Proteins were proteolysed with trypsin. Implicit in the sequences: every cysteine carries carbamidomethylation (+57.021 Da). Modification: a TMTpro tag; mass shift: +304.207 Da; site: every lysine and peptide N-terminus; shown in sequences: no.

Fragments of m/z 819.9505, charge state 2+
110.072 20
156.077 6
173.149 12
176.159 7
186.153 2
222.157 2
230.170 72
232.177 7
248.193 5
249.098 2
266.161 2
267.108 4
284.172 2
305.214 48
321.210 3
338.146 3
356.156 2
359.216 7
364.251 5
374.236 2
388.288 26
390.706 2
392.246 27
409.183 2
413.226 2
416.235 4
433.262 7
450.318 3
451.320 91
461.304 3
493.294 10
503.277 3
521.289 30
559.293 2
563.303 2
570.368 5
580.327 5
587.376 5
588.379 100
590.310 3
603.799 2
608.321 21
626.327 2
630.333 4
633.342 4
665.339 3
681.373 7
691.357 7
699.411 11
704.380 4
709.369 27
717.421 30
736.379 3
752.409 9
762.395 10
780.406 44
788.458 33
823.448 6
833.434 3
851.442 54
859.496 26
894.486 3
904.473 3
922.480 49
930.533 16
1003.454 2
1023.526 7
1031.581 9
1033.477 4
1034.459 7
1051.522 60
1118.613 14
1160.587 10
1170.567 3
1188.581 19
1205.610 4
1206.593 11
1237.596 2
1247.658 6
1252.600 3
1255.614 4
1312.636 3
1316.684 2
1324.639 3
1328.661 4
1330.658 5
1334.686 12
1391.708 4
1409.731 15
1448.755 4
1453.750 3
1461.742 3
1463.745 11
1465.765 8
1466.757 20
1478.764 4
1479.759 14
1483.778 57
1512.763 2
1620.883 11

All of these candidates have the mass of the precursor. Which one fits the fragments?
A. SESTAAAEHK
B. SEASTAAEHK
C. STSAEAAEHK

SESTAAAEHK, choice A.

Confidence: 0.99
Ion assignments:
588.379 y2
451.320 y1
1051.522 b8
851.442 b6
922.480 b7
305.214 intact tag
780.406 b5
788.458 y4
717.421 y3
521.289 b2
392.246 b1
709.369 b4
859.496 y5
608.321 b3
110.072 imm(H)
1188.581 b9
930.533 y6
1118.613 y8
699.411 y3-H2O
762.395 b5-H2O
1160.587 a9
493.294 a2
752.409 a5
1031.581 y7
1023.526 a8
691.357 b4-H2O
681.373 a4
823.448 a6
1247.658 y9
364.251 a1
580.327 a3
570.368 y2-H2O
267.108 int(EH)
833.434 b6-H2O
894.486 a7
338.146 int(AEH)
503.277 b2-H2O
904.473 b7-H2O
1170.567 b9-H2O
590.310 b3-H2O
249.098 int(EH-H2O)
409.183 int(AAEH)